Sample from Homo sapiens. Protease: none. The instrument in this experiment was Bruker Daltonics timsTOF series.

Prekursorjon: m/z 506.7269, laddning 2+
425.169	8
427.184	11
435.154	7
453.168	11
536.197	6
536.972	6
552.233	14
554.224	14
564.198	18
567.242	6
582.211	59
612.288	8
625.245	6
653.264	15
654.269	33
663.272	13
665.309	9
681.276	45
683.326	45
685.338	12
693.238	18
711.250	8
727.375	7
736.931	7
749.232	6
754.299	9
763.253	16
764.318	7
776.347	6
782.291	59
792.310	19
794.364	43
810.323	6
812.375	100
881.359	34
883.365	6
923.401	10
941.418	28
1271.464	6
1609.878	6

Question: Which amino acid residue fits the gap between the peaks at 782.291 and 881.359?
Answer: Subtraction gives 99.068, which matches the residue mass of valine (V) (99.068).

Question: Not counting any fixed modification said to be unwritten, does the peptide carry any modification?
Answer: Modifications to report: none.

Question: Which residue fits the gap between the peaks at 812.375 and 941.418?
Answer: Difference 129.043, in line with glutamate (E) (residue mass 129.043).

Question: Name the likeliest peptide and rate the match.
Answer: AEEADHEVL (99%)

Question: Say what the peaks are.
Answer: 812.375 y7, 782.291 b7, 683.326 y6, 794.364 y7-18, 881.359 b8, 941.418 y8, 453.168 internal-EADH, 923.401 y8-18, 754.299 a7, 612.288 y5

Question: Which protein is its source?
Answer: Golgin subfamily B member 1 (GOLGB1, Q14789), residues 585 to 593.

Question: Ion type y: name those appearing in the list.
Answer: y5, y6, y7 and y8.